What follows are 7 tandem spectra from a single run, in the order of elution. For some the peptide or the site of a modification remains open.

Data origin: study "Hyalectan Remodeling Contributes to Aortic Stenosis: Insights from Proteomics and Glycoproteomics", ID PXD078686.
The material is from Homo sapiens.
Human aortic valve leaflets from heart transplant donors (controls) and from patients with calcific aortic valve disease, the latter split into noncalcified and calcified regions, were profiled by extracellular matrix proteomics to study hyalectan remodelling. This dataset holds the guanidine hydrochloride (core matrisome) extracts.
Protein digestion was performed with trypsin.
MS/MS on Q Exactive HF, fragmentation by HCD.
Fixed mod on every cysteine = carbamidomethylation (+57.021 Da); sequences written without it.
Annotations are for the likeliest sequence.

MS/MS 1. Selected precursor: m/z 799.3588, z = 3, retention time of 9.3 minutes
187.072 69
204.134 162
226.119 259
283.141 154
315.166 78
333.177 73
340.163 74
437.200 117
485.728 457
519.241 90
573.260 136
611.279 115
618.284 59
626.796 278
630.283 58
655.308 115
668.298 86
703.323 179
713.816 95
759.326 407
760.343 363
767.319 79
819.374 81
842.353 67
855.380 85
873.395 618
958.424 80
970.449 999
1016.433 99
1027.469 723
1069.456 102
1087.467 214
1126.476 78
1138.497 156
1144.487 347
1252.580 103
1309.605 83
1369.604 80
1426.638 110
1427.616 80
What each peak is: 204.134 is y2 +GK, 333.177 is y3 +E, 519.241 is y5 +GE, 703.323 is y7 +PS, 760.343 is y8 +G, 873.395 is y9 +P(ox), 437.200 is y9++, 970.449 is y10 +P, 485.728 is y10++, 1027.469 is y11 +G, 1252.580 is y13 +PQ, 626.796 is y13++, 1309.605 is y14 +G, 655.308 is y14++, 819.374 is y18++, 187.072 is b2 +GE, 573.260 is b6, 630.283 is b7 +G, 759.326 is b8 +E, 1016.433 is b11 +P(ox)GS, 1087.467 is b12 +A, 1144.487 is b13 +G, 1369.604 is b15 +PQ, 713.816 is b16++ +G, 315.166 is y3-H2O, 855.380 is y9-H2O, 1138.497 is y12-NH3, 618.284 is y13-NH3++, 1069.456 is b12-H2O, 1126.476 is b13-H2O, 226.119 is int. PQ, 283.141 is int. GPQ, 340.163 is int. GPQG
Peptide matches:
#1 GESGNKGEP(ox)GSAGPQGPP(ox)GPSGEEGK: moderate, 70%

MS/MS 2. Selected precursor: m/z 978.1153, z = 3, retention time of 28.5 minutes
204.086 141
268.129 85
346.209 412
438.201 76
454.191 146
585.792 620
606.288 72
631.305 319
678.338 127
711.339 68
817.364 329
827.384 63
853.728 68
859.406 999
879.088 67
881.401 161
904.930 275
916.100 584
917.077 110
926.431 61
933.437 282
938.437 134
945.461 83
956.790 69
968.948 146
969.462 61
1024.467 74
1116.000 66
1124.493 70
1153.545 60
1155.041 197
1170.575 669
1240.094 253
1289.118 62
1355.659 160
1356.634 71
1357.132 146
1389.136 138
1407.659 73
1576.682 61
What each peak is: 346.209 is y4, 631.305 is y7 +P(ox)GD, 817.364 is y9 +GE, 945.461 is y10 +K, 1170.575 is y13 +PGA, 585.792 is y13++, 1355.659 is y15 +GQ, 678.338 is y15++, 904.930 is y20++, 933.437 is y21++ +G, 968.948 is y22++ +A, 1155.041 is y26++, 1240.094 is y28++ +P(ox)G, 916.100 is y31+++ +P(ox)GP, 454.191 is b5, 1124.493 is b13, 1153.545 is y13-NH3, 268.129 is int. P(ox)GP, 438.201 is int. P(ox)GPP(ox)G
Peptide matches:
#1 GEP(ox)GPP(ox)GPAGFAGPP(ox)GADGQPGAKGEP(ox)GDAGAK: very weak, 35%

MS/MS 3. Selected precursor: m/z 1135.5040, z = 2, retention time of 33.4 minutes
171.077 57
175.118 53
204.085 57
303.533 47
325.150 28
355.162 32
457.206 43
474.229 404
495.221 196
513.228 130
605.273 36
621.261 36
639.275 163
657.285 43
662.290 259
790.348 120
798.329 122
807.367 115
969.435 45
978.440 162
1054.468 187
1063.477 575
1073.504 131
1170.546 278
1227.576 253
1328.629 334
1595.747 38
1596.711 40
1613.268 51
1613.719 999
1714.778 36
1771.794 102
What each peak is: 175.118 is y1 +R, 474.229 is y4 +P(ox)GE, 605.273 is y5 +M, 662.290 is y6 +G, 790.348 is y7 +Q, 1073.504 is y10 +P(ox)GL, 1170.546 is y11 +P, 1227.576 is y12 +G, 1328.629 is y13 +T, 1613.719 is y16 +P(ox)GD, 807.367 is y16++, 1714.778 is y17 +T, 1771.794 is y18 +G, 978.440 is y20++ +PS, 1063.477 is y22++ +P(ox)G, 657.285 is b8, 457.206 is y4-NH3, 1596.711 is y16-NH3, 969.435 is y20-H2O++, 1054.468 is y22-H2O++, 639.275 is b8-H2O, 171.077 is int. P(ox)G, 325.150 is int. GPP(ox)G, 355.162 is int. SP(ox)GP, 513.228 is int. P(ox)GPSGT
Peptide matches:
#1 GSP(ox)GPSGTP(ox)GDTGPP(ox)GLQGMP(ox)GER: moderate, 70%

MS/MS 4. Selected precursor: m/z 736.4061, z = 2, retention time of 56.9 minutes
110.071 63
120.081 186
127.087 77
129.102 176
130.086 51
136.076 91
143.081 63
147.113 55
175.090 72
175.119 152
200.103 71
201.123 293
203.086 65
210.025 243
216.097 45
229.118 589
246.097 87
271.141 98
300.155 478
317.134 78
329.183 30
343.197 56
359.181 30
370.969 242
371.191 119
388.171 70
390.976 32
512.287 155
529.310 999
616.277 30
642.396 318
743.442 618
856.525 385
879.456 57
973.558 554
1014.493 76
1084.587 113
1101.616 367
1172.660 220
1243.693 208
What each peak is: 175.119 is y1 +R, 529.310 is y5, 642.396 is y6 +L, 743.442 is y7 +T, 856.525 is y8 +L, 229.118 is b2 +VE, 300.155 is b3 +A, 371.191 is b4 +A, 512.287 is y5-NH3, 201.123 is a2, 343.197 is a4, 143.081 is int. AA, 200.103 is int. AQ, 271.141 is int. AAQ
Peptide matches:
#1 VEAAQN(deam)LTLPGSLR picked at isotope +2: moderate, 80%
#2 VEAAQ(deam)NLTLPGSLR picked at isotope +2: very weak, 10%
Protein match: Tenascin (TNC, P24821)

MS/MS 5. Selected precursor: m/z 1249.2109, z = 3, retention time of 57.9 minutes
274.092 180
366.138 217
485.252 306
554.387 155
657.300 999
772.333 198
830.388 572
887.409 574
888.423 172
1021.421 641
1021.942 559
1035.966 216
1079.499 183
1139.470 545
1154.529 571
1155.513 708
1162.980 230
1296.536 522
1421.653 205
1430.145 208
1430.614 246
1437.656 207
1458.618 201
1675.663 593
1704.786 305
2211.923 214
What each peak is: 485.252 is y3 +FYR, 657.300 is y5 +GD, 772.333 is y6 +D, 1139.470 is y9 +FGY, 1675.663 is y15, 1021.421 is y19++, 2211.923 is y21 +P(ox)G, 1162.980 is y22++ +P(ox), 1296.536 is y25++ +P(ox)PG, 1458.618 is y29++, 830.388 is b9, 887.409 is b10 +G, 1154.529 is b13 +PP(ox)G, 1421.653 is b16 +P(ox)PG, 1704.786 is b19 +P(ox)P(ox)G, 1035.966 is b23++, 1079.499 is b24++ +S
Peptide matches:
#1 GPQGHQGPAGPP(ox)GP(ox)PGP(ox)P(ox)GP(ox)PGVSGGGYDFGYDGDFYR: very weak, 10%
#2 GPQGHQGPAGP(ox)PGPP(ox)GP(ox)P(ox)GP(ox)PGVSGGGYDFGYDGDFYR: very weak, 10%
#3 GPQGHQGPAGP(ox)PGP(ox)PGP(ox)P(ox)GPP(ox)GVSGGGYDFGYDGDFYR: very weak, 10%

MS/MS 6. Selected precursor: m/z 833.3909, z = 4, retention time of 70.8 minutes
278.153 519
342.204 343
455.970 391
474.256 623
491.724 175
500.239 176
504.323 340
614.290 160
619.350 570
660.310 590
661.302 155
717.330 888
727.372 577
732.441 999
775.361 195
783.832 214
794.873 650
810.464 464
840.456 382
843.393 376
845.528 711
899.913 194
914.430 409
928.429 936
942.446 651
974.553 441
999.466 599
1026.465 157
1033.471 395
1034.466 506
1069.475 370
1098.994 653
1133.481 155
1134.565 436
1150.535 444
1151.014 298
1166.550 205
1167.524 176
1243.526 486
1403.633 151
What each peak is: 278.153 is y2 +MK, 504.323 is y4 +II, 619.350 is y5 +D, 732.441 is y6 +L, 845.528 is y7 +I, 974.553 is y8 +E, 1166.550 is y21++, 660.310 is b6, 717.330 is b7 +G, 942.446 is b9 +PQ, 999.466 is b10 +G, 500.239 is b10++, 1403.633 is b14, 794.873 is b16++ +QG, 843.393 is b17++ +P, 899.913 is b18++ +P(ox), 928.429 is b19++ +G, 1034.466 is b21++ +PD, 1098.994 is b22++ +E, 1243.526 is b24++ +CE, 491.724 is b10-NH3++, 342.204 is int. ILD
Peptide matches:
#1 GYRGPEGPQGPP(ox)GHQGPP(ox)GPDECEILDIIMK: moderate, 70%

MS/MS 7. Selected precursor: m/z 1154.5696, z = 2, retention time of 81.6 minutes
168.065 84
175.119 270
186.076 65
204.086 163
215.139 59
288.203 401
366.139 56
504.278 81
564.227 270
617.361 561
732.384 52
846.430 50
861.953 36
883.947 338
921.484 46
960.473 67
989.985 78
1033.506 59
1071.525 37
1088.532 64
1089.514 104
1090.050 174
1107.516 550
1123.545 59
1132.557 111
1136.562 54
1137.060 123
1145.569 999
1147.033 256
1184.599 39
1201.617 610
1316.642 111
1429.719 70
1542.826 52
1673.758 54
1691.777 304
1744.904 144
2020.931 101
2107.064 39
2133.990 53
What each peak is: 175.119 is y1 +R, 288.203 is y2 +L, 504.278 is y4 +SE, 617.361 is y5 +I, 732.384 is y6 +D, 846.430 is y7 +N, 960.473 is y8 +N, 1088.532 is y9 +Q, 1201.617 is y10 +L, 1316.642 is y11 +D, 1429.719 is y12 +L, 1744.904 is y15 +TTL, 989.985 is y17++ +PD(na), 1033.506 is y18++ +S, 1090.050 is y19++ +I, 564.227 is b5, 1107.516 is b10, 1691.777 is b15, 2020.931 is b18 +ISE, 1184.599 is y10-NH3, 1089.514 is b10-H2O, 1673.758 is b15-H2O, 215.139 is a2, 1145.569 is precursor-H2O++
Peptide matches:
#1 EISPDTTLLDLQNNDISELR, carrying a sodium ion in place of a proton (+21.982 Da) at an undetermined site: strong, 90%
Protein match: Biglycan (BGN, P21810)